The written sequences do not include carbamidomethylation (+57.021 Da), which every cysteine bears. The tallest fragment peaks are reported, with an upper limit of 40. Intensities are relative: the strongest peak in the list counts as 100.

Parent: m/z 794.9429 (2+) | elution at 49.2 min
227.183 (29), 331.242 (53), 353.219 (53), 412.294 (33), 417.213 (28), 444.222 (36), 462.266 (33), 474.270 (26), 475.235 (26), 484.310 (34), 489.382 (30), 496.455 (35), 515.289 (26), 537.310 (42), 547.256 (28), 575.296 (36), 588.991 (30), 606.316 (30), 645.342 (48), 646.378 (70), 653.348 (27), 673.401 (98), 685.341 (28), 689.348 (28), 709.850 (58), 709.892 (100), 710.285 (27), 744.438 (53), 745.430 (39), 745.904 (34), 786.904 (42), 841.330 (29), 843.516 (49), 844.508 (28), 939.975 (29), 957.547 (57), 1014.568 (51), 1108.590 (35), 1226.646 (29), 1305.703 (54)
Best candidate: VAISGFGNVAWGVALK
How sure: 90%
Chemical formula: C75H117N19O19
Monoisotopic mass: 1587.8773 Da
Precursor error: -3.8 ppm
Matched intensity: 32%
Cleavages seen: 6 of 15
Observed mass: 1587.871 Da
Labelled peaks: y6 = 673.401, y7 = 744.438, y9 = 957.547, y10 = 1014.568, y13 = 1305.703, y13^2 = 653.348, y14^2 = 709.892, y4-18 = 412.294, b4-18 = 353.219

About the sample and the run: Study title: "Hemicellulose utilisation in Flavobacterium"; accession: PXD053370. Biological source: Flavobacterium sp. F52. Sample details: strain: DSM2064 (UW101); material: whole cells; medium: minimal A medium with glucose. Proteins were subjected to digestion with trypsin. Instrument of acquisition: Orbitrap Fusion.